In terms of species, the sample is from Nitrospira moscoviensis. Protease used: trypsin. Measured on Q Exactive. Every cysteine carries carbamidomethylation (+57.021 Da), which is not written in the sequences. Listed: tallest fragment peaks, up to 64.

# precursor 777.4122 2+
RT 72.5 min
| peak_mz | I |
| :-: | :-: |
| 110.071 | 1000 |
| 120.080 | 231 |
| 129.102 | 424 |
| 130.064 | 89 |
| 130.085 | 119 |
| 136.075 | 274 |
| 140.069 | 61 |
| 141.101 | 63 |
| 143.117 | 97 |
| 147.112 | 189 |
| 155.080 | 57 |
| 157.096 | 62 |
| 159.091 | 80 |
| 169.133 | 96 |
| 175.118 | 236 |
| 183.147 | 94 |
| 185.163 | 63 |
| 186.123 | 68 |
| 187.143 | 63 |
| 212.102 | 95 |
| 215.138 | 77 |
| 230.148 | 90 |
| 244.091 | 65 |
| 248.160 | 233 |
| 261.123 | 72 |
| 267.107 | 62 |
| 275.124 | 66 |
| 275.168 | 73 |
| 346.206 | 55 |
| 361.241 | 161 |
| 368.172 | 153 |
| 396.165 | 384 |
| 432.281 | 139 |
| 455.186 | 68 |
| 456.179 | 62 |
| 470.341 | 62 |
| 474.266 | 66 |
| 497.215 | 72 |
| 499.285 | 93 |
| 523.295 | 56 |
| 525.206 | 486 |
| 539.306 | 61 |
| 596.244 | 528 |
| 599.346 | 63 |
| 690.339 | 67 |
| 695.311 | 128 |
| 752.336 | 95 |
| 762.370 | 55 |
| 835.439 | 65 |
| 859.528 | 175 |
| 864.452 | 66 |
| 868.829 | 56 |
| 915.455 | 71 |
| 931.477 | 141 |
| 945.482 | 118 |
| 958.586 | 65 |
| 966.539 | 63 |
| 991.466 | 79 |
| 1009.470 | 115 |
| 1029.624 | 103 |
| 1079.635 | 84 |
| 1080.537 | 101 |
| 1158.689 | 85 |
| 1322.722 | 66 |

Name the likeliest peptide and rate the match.
(-17.03)-QFHEAVGVTGLALTK [90%]

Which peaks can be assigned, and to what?
110.071: imm(H), 596.244: b5, 525.206: b4, 129.102: y1-H2O, 396.165: b3, 248.160: y2, 120.080: imm(F), 147.112: y1, 859.528: y9, 361.241: y3, 368.172: a3, 432.281: y4, 695.311: b6, 130.085: y1-NH3, 1009.470: b10, 1029.624: y11, 752.336: b7, 230.148: y2-H2O, 991.466: b10-H2O, 215.138: internal LT, 497.215: a4, 958.586: y10, 187.143: internal LT-CO, 157.096: internal VG, 267.107: internal HE

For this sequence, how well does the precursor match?
Calc. m/z 777.4197, error -9.7 ppm.